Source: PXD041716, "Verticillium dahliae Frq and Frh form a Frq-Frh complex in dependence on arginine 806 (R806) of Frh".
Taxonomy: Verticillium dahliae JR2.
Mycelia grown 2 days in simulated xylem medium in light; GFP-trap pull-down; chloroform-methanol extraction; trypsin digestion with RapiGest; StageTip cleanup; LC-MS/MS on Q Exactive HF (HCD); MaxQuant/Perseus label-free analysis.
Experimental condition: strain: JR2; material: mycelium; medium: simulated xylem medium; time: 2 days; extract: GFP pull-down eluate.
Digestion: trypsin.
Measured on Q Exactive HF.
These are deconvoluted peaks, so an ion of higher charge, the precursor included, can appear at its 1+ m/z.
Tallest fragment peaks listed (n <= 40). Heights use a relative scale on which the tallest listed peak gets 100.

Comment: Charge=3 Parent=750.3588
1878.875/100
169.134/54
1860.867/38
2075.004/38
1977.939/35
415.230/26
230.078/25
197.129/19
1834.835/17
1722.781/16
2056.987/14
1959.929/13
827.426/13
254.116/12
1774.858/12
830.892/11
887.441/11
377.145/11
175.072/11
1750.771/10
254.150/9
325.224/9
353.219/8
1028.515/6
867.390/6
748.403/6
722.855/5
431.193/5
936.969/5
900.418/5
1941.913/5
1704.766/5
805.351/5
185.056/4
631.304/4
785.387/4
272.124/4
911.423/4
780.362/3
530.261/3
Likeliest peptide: no reliable match